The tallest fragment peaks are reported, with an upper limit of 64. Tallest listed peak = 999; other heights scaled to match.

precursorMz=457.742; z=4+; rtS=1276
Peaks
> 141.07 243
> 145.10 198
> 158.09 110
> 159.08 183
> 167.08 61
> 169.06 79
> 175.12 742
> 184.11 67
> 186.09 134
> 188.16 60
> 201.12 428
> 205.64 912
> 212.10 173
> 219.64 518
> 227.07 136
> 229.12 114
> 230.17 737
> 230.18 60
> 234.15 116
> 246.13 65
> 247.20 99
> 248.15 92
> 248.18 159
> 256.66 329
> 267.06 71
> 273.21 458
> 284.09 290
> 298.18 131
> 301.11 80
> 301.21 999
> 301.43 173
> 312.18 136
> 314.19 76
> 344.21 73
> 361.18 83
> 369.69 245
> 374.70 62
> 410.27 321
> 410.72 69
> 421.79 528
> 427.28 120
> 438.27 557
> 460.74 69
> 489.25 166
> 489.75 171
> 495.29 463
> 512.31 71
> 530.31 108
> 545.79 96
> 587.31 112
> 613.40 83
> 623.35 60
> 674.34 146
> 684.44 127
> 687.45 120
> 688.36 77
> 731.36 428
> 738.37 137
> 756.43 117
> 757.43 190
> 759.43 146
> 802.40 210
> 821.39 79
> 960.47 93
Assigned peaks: 175.12 y1 +R, 374.70 y6^2, 460.74 y8^2 +TA, 489.25 y9^2 +G, 545.79 y10^2 +L, 301.21 b1 +[TMT6plex]-A, 438.27 b2 +H, 219.64 b2^2, 495.29 b3 +G, 248.15 b3^2, 623.35 b4 +Q, 312.18 b4^2, 738.37 b5 +D, 369.69 b5^2, 158.09 y1-17, 314.19 y2-17, 427.28 y3-17, 587.31 y4-17, 674.34 y5-17, 731.36 y6-17, 802.40 y7-17, 960.47 y9-17, 361.18 b5-17^2, 273.21 a1, 410.27 a2, 141.07 int GT-18, 159.08 int GT, 186.09 int GQ, 201.12 int DL-28, 229.12 int DL, 301.11 int GQD, 230.17 whole tag, 489.75 y9^2 iso1
Putative peptide: [TMT6plex]-AHGQDLGTAGSC[Carbamidomethyl]LRR
Confidence: secure
Alternative assignments: none in contention
Modifications: a TMT 6/10/11-plex tag on the N-terminus and carbamidomethylation on C12
Calculated monoisotopic mass: 1826.9373 Da
Share of listed intensity explained: 63%
Backbone bonds with an ion: 9 of 14
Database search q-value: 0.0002
Protein match: Collagen IV NC1 domain-containing protein (Col4a5, Q8BNS7)
Species: Mus musculus

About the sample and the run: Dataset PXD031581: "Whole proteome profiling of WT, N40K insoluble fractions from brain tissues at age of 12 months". This sample is of Mus musculus origin. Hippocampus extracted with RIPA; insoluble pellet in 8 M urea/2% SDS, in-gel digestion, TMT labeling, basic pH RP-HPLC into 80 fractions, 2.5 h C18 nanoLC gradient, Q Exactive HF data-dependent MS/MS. Conditions of this sample: run type: fraction series; material: hippocampus; time: 12 months of age; extract: RIPA-insoluble fraction (8 M urea, 2% SDS); tmt mix: wild type and N40K transgenic; fraction: 33. The peptides come from proteins digested with trypsin. MS instrument: Q Exactive HF | fragmentation: HCD.